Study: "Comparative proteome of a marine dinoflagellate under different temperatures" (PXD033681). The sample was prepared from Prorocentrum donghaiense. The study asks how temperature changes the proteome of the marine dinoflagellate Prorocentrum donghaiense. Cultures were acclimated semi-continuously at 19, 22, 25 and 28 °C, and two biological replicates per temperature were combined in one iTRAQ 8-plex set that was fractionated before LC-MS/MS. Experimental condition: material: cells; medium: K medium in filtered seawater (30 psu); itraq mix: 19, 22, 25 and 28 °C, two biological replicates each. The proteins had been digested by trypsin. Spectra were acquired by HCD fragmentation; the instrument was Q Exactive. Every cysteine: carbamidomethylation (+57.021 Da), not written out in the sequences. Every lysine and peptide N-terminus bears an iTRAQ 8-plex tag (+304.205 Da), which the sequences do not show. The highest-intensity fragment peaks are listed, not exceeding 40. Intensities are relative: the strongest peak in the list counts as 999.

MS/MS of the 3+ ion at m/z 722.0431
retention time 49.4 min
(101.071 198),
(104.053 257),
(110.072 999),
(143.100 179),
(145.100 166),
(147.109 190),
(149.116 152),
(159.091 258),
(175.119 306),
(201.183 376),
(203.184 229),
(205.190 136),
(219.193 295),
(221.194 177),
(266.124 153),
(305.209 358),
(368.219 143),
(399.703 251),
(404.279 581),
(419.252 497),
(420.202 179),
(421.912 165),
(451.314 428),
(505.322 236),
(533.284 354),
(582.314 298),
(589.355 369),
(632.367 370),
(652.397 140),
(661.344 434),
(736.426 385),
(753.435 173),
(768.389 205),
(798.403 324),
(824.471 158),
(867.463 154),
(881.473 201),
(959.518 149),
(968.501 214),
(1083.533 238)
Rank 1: VTFTAEQDGLHQLMNR, 99%
Molecular formula: C86[13C]7H150N27[15N]O29S; Calculated monoisotopic mass: 2163.1049 Da; Mass error: +1.2 ppm; Bond coverage: 12 of 15; Source protein: Vps53 N-terminal domain-containing protein (PCOR1329_LOCUS17650, A0ABN9RBS1); Residues: 463-478; Residues the ladder does not order: E6-Q7, G9-L10, M14-N15
Peak identities:
101.071  Imm-Q
104.053  Imm-M
110.072  Imm-H
175.119  y1
266.124  int. HQ
305.209  intact tag
399.703  y6^2
404.279  b1
420.202  y3
505.322  b2
533.284  y4
652.397  b3
661.344  y5
753.435  b4
798.403  y6
824.471  b5
968.501  y8
1083.533  y9